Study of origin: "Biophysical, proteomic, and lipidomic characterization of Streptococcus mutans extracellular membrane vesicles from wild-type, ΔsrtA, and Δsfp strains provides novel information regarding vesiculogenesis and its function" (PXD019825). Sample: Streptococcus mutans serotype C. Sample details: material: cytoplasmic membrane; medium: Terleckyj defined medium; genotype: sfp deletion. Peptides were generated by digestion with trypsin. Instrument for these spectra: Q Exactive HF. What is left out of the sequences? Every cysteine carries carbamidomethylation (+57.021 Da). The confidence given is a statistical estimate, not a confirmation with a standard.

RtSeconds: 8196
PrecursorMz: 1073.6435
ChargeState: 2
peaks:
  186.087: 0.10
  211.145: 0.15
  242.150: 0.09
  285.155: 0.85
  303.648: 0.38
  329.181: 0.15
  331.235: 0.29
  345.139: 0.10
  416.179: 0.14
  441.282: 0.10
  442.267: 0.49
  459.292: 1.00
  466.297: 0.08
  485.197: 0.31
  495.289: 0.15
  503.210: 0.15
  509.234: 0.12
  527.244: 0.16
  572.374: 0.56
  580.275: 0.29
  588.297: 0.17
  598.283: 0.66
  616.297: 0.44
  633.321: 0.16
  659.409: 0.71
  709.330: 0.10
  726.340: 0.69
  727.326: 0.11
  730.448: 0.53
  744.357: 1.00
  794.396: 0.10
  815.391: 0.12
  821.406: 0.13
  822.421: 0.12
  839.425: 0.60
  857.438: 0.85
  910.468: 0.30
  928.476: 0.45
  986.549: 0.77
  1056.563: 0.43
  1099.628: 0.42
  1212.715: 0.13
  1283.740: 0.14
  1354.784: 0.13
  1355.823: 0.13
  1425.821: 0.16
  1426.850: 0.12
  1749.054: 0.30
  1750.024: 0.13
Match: NAVLPLLAAAILPTEGQTLLK 99%
Elemental formula: C99H172N24O28; Theoretical neutral mass: 2145.2773 Da; Precursor mass error: -2.3 ppm; Backbone bonds with an ion: 11 of 20; From protein: UDP-N-acetylglucosamine 1-carboxyvinyltransferase 1 (murA1, Q8DT57); Protein's organism: Streptococcus mutans; Precursor neutral mass: 2145.272 Da; Order not fixed by the main ion series: N1-A2, P13-E15, G16-K21
Fragment assignments:
  186.087 b2
  285.155 b3
  416.179 internal TEGQ
  466.297 internal PLLAA
  495.289 b5
  659.409 y6
  986.549 y9
  1099.628 y10
  1212.715 y11
  1283.740 y12
  1354.784 y13
  1425.821 y14
  1749.054 y17